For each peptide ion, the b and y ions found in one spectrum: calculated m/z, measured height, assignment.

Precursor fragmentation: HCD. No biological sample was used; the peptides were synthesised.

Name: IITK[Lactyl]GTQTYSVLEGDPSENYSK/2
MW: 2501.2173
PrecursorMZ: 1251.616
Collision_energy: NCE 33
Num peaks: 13
227.18 146 b2
234.14 64 y2
511.25 120 y4
640.29 86 y5
814.47 59 b7
824.38 999 y7
996.43 297 y9
1125.47 139 y10
1238.55 240 y11
1337.62 84 y12
1424.65 152 y13
1587.72 129 y14
1688.77 93 y15

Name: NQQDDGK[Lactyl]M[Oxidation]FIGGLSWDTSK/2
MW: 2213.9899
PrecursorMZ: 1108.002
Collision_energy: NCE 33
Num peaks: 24
147.11 97 y1
234.14 177 y2
243.11 306 b2
335.19 291 y3
371.17 98 b3
450.22 345 y4
486.19 52 b4
601.22 30 b5
636.30 243 y5
658.24 30 b6
723.33 503 y6
836.41 82 y7
858.36 25 b7
893.44 237 y8
950.46 999 y9
1005.39 25 b8
1063.54 279 y10
1152.46 25 b9
1210.61 240 y11
1357.65 113 y12
1557.76 27 y13
1614.78 50 y14
1729.81 35 y15
1844.84 23 y16

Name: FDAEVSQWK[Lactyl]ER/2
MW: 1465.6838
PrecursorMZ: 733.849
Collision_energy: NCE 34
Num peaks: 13
175.12 246 y1
263.10 527 b2
304.16 89 y2
334.14 256 b3
463.18 145 b4
504.28 155 y3
690.36 250 y4
818.42 166 y5
905.45 999 y6
1004.52 463 y7
1133.56 207 y8
1204.60 194 y9
1319.62 80 y10

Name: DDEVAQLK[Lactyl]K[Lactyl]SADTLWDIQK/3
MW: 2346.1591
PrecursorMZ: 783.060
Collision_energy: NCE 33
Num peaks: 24
147.11 90 y1
231.06 570 b2
275.17 186 y2
360.10 999 b3
388.26 169 y3
401.73 16 y6^2
452.25 10 y7^2
459.17 292 b4
503.28 310 y4
530.21 127 b5
658.27 105 b6
689.36 523 y5
771.35 141 b7
788.91 60 y12^2
802.45 194 y6
903.49 242 y7
971.47 90 b8
1018.52 369 y8
1089.56 247 y9
1171.58 36 b9
1176.59 494 y10
1376.71 265 y11
1576.82 47 y12
1689.91 17 y13

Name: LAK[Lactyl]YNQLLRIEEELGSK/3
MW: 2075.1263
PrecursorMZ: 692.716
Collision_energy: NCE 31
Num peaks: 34
147.11 150 y1
185.13 279 b2
291.17 252 y3
385.24 373 b3
404.25 175 y4
452.25 4 b7^2
530.79 65 y9^2
548.31 25 b4
586.84 5 b9^2
587.33 76 y10^2
643.87 44 y11^2
662.34 57 y6
662.35 57 b5
707.90 56 y12^2
707.91 56 b11^2
764.92 385 y13^2
790.41 16 b6
791.38 37 y7
836.95 4 b13^2
846.45 999 y14^2
903.49 11 b7
904.46 43 y8
946.51 654 y15^2
965.52 13 b16^2
982.03 442 y16^2
1016.58 1 b8
1060.56 24 y9
1172.68 3 b9
1173.65 20 y10
1286.73 33 y11
1414.79 3 y12
1414.81 3 b11
1528.83 3 y13
1672.89 9 b13

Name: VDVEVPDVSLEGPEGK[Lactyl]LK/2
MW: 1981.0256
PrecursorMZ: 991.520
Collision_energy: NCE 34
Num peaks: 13
147.11 121 y1
215.10 295 b2
314.17 290 b3
443.21 498 b4
517.33 193 y4
542.28 96 b5
743.43 117 y6
800.45 354 y7
929.49 137 y8
1129.61 219 y10
1228.68 103 y11
1440.76 999 y13
1539.83 186 y14

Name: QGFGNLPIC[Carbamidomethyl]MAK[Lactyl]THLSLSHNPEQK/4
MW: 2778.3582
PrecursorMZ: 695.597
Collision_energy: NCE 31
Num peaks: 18
147.11 177 y1
186.09 145 b2
275.17 586 y2
333.16 233 b3
464.24 611 y12^3
501.27 656 y4
554.63 134 y14^3
615.31 670 y5
617.30 790 b6
722.36 139 b19^3
752.37 238 y6
795.92 504 y13^2
816.41 86 y21^3
831.43 450 y14^2
839.40 43 y7
896.95 999 y15^2
1039.52 267 y9
1152.60 80 y10

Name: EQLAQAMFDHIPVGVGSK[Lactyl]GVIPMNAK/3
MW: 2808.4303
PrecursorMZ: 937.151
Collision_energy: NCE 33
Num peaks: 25
147.11 48 y1
218.15 43 y2
258.11 320 b2
332.19 134 y3
371.19 95 b3
442.23 31 b4
463.23 42 y4
560.29 999 y5
570.29 13 b5
586.26 10 b10^2
641.33 26 b6
673.37 194 y6
763.42 26 y15^2
772.44 44 y7
829.46 236 y8
1029.58 35 y9
1116.61 37 y10
1171.52 79 b10
1173.63 114 y11
1272.70 16 y12
1284.60 67 b11
1329.72 60 y13
1428.79 14 y14
1525.84 198 y15
1780.87 12 b17

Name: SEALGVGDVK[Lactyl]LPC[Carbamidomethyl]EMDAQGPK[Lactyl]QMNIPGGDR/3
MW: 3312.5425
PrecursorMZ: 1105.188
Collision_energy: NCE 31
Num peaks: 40
175.12 213 y1
217.08 35 b2
288.12 44 b3
290.15 32 y2
347.17 33 y3
401.20 25 b4
404.19 45 y4
458.22 13 b5
501.24 999 y5
557.29 54 b6
571.31 23 b11^2
594.30 11 y10^2
614.31 102 b7
614.33 102 y6
642.82 47 y11^2
671.33 83 y12^2
699.85 83 b13^2
728.37 73 y7
729.34 108 b8
735.36 30 y13^2
764.37 4 b14^2
828.39 54 y15^2
828.41 54 b9
859.41 107 y8
958.44 31 y17^2
986.95 31 b18^2
987.47 75 y9
1028.53 84 b10
1086.98 28 y19^2
1141.61 73 b11
1164.05 4 b21^2
1187.58 12 y10
1228.08 6 b22^2
1238.66 2 b12
1284.64 72 y11
1341.66 141 y12
1398.69 141 b13
1469.72 24 y13
1786.82 12 y16
1844.84 14 b17

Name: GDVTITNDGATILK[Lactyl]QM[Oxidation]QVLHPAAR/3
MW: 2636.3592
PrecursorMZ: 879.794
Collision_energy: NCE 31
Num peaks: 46
173.06 63 b2
175.12 151 y1
246.16 96 y2
272.12 208 b3
276.16 10 y5^2
317.19 36 y3
332.70 5 y6^2
373.17 387 b4
382.23 2 y7^2
414.25 999 y4
446.26 7 y8^2
486.26 41 b5
519.78 8 y9^2
551.30 369 y5
583.81 20 y10^2
587.30 28 b6
664.39 182 y6
683.87 56 y11^2
701.35 1 b7
740.41 94 y12^2
763.46 69 y7
796.95 38 y13^2
816.37 2 b8
847.47 68 y14^2
873.39 4 b9
882.99 27 y15^2
891.52 74 y8
911.50 75 y16^2
937.96 2 b17^2
969.02 53 y17^2
987.50 2 b18^2
1026.04 90 y18^2
1038.55 70 y9
1044.04 8 b19^2
1076.56 196 y19^2
1133.10 64 y20^2
1158.56 4 b12
1166.61 87 y10
1183.63 45 y21^2
1271.65 2 b13
1366.73 55 y11
1471.76 1 b14
1479.81 69 y12
1592.89 10 y13
1693.94 6 y14
1937.03 6 y17